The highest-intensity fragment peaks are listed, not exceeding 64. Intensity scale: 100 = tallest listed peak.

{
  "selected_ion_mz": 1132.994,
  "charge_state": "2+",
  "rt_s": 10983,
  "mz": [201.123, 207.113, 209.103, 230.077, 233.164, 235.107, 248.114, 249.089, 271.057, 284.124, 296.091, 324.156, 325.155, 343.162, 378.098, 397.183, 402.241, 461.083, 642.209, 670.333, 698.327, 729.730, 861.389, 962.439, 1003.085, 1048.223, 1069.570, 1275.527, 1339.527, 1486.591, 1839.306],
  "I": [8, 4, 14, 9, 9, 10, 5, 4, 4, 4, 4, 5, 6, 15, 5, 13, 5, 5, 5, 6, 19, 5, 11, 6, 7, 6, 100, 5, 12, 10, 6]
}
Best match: HATSPGFYTM[Oxidation]DDFLNDLFSA
How sure: probable, 90%
Other candidates: n/a
Modifications: oxidation on M10; Calculated monoisotopic mass: 2263.9732 Da; Share of listed intensity explained: 37%; Bond coverage: 8 of 19; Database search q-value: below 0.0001; Species: Chlorobaculum tepidum; Neutral mass: 2263.973 Da
Marked peaks: b7 at 698.327, int(LND) at 343.162, b2 at 209.103, b4 at 397.183, b12 at 1339.527, b8 at 861.389, b13 at 1486.591, b9 at 962.439, a7 at 670.333, b12-CH4SO at 1275.527, int(M[Oxidation]DD) at 378.098, y3 at 324.156

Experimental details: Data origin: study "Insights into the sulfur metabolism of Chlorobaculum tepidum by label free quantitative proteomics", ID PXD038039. The analysed material came from Chlorobaculum tepidum TLS. Sample conditions: material: whole cell lysate; time: 40 hours post incubation. The proteins were cleaved with trypsin. Ions fragmented via HCD.